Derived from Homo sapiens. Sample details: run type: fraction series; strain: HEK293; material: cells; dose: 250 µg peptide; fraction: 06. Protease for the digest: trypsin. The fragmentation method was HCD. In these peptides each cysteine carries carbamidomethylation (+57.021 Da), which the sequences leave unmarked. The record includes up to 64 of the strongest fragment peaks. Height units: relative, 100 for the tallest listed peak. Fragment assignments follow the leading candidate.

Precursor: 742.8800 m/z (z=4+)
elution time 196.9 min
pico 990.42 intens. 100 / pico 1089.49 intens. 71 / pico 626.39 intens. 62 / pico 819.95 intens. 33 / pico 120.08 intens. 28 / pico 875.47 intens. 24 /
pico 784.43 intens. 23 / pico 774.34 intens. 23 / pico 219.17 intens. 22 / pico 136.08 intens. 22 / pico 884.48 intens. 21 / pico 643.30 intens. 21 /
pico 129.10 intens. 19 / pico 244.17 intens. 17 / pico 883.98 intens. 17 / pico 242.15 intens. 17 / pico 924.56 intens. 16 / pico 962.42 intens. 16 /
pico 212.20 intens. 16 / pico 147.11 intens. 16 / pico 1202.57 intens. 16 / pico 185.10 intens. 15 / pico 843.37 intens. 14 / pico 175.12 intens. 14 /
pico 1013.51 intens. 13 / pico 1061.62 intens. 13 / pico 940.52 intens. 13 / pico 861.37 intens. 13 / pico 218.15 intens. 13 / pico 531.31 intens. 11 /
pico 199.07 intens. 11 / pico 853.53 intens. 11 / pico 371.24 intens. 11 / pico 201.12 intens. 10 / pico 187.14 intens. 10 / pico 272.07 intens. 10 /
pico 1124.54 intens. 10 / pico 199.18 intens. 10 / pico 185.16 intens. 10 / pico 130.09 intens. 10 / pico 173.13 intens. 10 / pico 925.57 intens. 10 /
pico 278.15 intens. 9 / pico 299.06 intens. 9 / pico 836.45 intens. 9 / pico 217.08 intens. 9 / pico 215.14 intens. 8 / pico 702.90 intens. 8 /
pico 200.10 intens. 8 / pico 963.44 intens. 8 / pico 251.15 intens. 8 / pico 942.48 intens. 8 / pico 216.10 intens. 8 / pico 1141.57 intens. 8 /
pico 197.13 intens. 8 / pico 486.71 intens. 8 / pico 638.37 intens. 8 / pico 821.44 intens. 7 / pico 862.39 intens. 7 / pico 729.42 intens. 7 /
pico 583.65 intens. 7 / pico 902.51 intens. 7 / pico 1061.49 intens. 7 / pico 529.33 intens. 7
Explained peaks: b8 = 990.42; b9 = 1089.49; y6 = 626.39; y15++ = 819.95; imm(F) = 120.08; y16-NH3++ = 875.47; y14++ = 784.43; b6 = 774.34; imm(Y) = 136.08; y16++ isotope = 884.48; b5 = 643.30; y1-H2O = 129.10; y16++ = 883.98; internal IQ = 242.15; y9 = 924.56; y1 = 147.11; b10 = 1202.57; b7-H2O = 843.37; y10 = 1061.62; y17++ = 940.52; b7 = 861.37; y2 = 218.15; y10++ = 531.31; internal SE-H2O = 199.07; y8 = 853.53; y2-NH3 = 201.12; internal TL-CO = 187.14; y1-NH3 = 130.09; internal SE = 217.08; internal TL = 215.14; y13++ = 702.90; internal QA = 200.10; internal LH = 251.15; internal TL-H2O = 197.13; b8-H2O++ = 486.71; y12++ = 638.37; a9 = 1061.49; y5 = 529.33
Likeliest peptide: [Gln->pyro-Glu]-QRPMFMSEVIQAYETLHANLPPTLAK
Probability: 99%
Other possibilities: none found
Mods: cyclisation to pyroglutamate on the N-terminus
Molecular formula: C134H210N34O38S2
Theoretical neutral mass: 2967.4987 Da
Protein match: Symplekin (SYMPK, Q92797)
Position in protein: 266-291
Protein's organism: Homo sapiens
Residues the ladder does not order: Q1-F5, T15-L16, N19-L20, P22-L24